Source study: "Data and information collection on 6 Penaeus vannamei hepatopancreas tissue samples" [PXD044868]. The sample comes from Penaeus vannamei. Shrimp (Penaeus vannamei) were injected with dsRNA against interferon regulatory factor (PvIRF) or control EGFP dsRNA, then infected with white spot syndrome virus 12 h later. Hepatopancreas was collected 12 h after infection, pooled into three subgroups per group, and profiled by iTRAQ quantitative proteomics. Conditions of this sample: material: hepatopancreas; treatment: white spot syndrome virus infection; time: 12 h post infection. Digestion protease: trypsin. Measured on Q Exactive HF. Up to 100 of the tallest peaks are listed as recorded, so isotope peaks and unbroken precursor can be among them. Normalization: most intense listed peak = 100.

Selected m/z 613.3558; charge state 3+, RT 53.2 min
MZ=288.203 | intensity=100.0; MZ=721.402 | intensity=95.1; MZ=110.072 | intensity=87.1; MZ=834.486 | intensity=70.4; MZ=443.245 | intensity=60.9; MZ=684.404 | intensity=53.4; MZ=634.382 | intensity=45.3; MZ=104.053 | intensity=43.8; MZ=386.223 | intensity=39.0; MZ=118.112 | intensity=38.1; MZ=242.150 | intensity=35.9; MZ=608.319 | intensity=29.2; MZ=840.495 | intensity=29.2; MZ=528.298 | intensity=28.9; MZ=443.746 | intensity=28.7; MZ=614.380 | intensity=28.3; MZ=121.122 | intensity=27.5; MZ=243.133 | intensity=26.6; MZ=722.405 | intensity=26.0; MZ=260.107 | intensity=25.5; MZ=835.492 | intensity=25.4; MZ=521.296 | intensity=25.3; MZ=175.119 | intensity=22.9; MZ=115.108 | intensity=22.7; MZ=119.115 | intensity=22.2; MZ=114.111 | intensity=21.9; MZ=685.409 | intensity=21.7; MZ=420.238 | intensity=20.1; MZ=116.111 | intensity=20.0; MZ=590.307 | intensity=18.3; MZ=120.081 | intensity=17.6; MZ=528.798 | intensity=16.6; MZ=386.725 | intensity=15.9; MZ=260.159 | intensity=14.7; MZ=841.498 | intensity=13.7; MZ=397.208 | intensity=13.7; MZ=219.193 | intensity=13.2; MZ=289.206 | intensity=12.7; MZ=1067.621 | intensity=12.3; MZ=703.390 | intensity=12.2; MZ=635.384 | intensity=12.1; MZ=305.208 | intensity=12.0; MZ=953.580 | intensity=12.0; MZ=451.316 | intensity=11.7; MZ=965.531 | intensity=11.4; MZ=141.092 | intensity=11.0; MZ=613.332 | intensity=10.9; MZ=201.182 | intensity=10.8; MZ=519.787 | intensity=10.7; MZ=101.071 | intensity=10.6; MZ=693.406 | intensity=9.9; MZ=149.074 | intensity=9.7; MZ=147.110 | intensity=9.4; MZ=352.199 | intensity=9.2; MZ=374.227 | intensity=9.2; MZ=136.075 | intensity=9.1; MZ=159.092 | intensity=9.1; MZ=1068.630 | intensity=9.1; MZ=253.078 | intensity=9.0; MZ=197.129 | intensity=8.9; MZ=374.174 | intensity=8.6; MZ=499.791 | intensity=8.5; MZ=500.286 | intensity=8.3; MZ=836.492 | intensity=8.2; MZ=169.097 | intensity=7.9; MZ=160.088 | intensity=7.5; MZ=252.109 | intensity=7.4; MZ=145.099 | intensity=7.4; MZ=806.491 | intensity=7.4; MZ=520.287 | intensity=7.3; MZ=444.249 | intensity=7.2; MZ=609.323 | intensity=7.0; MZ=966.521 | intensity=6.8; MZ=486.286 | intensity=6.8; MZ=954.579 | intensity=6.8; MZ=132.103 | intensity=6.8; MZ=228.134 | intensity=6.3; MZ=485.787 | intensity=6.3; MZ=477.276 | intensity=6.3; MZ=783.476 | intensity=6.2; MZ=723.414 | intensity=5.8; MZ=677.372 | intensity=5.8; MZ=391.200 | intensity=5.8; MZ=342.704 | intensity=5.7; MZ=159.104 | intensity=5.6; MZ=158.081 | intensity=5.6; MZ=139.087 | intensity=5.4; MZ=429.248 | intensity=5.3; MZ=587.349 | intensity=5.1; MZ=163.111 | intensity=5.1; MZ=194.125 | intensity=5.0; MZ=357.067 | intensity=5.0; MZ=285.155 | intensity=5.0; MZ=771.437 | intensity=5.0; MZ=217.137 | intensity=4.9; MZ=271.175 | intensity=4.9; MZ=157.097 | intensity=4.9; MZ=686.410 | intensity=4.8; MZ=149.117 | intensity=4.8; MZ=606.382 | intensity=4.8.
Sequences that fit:
1. (+304.21)-S(-18.01)FLHNLGVPALDIR (confidence 0.90)
Formula: C78[13C]7H136N23[15N]O21 | Precursor error: -3.3 ppm | Intensity explained: 54% | Cleavages seen: 11 of 13 | Organism: Penaeus vannamei | Order not fixed by the main ion series: A10-D12
Fragment ions: 175.119: y1, 288.203: y2, 587.349: y5, 684.404: y6, 342.704: y6++, 783.476: y7, 840.495: y8, 953.580: y9, 1067.621: y10, 374.227: b1, 521.296: b2, 634.382: b3, 771.437: b4, 386.223: b4++, 443.245: b5++, 499.791: b6++, 528.298: b7++, 271.175: y2-NH3, 519.787: b7-NH3++, 606.382: a3, 157.097: GV internal, 169.097: PA internal, 197.129: VP internal, 228.134: NL internal, 252.109: HN internal, 285.155: NLG internal, 397.208: PALD internal, 110.072: imm. H, 114.111: reporter, 115.108: reporter, 116.111: reporter, 118.112: reporter, 119.115: reporter, 121.122: reporter, 289.206: y2 13C, 386.725: b4++ 13C, 443.746: b5++ 13C, 444.249: b5++ 13C2, 520.287: b7-NH3++ 13C, 528.798: b7++ 13C, 635.384: b3 13C, 685.409: y6 13C, 686.410: y6 13C2, 841.498: y8 13C, 954.579: y9 13C, 1068.630: y10 13C